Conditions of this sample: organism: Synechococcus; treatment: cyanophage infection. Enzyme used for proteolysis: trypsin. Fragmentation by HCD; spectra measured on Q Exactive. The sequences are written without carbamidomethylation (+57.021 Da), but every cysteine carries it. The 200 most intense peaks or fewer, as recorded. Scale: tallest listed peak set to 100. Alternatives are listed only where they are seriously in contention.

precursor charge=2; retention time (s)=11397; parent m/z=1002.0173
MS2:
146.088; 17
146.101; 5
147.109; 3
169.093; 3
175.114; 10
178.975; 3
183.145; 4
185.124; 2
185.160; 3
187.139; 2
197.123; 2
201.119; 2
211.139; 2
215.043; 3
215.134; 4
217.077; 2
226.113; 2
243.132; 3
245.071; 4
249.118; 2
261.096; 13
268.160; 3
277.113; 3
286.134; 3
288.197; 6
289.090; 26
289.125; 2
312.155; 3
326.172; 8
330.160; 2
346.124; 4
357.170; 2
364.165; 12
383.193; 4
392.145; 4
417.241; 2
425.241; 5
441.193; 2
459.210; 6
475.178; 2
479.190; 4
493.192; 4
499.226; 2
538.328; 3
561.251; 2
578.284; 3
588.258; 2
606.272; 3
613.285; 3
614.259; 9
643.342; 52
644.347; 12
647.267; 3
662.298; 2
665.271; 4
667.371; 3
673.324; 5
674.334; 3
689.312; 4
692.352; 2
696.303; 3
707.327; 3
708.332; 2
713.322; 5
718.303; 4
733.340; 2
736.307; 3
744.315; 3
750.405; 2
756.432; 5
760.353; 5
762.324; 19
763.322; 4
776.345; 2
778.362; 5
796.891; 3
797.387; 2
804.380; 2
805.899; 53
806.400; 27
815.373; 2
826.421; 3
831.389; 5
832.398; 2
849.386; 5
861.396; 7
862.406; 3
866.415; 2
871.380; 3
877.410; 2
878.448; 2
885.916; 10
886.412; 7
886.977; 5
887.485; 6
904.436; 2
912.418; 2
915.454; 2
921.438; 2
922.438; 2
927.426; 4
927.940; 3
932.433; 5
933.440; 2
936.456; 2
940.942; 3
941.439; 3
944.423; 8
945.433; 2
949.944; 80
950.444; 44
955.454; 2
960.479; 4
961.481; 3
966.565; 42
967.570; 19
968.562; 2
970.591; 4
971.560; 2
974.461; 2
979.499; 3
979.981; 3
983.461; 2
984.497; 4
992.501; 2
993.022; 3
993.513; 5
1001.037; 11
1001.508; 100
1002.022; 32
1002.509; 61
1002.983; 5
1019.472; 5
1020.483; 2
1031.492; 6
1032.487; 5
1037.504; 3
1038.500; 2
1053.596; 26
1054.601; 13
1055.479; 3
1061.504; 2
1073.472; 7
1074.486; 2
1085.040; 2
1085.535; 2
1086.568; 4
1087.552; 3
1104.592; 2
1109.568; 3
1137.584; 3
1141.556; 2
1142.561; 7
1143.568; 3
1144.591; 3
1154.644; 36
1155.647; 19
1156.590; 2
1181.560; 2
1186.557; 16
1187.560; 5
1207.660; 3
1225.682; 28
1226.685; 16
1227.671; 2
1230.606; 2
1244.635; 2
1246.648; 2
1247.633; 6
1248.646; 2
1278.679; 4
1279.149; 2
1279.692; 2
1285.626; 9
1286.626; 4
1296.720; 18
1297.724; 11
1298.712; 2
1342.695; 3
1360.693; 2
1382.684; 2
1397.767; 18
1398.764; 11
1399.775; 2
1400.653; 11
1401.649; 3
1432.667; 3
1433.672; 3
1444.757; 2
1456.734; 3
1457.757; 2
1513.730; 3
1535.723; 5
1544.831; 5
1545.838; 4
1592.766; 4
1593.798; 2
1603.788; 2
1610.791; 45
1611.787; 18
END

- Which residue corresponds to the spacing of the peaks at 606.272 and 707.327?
  The residue matching the gap of 101.055 is threonine (T), residue mass 101.048.

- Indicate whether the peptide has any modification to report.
  None.

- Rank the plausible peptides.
  LTDEFTAATSPLLPEEIR [99%]

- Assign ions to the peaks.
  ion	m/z
y5	643.342
y8	966.565
y10	1154.644
parent++	1002.022
y11	1225.682
y9	1053.596
y8 iso1	967.570
y10 iso1	1155.647
y12	1296.720
y13	1397.767
y11 iso1	1226.685
y9 iso1	1054.601
y5 iso1	644.347
y13 iso1	1398.764
y12 iso1	1297.724
b4	459.210
y6	756.432
b7-H2O	760.353
b8-H2O	831.389
b9-H2O	932.433
b10-H2O	1019.472
b7	778.362
y14	1544.831
parent-NH3++	993.513
y14 iso1	1545.838
int(TDE)	346.124
b6-H2O	689.312
int(TDEF)	493.192
int(DEF)	392.145
a5	578.284
b5	606.272
y11-H2O	1207.660
b6	707.327
parent-H2O++	993.022
b13-H2O	1342.695
b3-H2O	312.155
y13 iso2	1399.775
b8-H2O iso1	832.398
b9-H2O iso1	933.440
b6 iso1	708.332
b10-H2O iso1	1020.483
b14	1457.757
b13	1360.693

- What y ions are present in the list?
  y5, y6, y8, y9, y10, y11, y12, y13 and y14.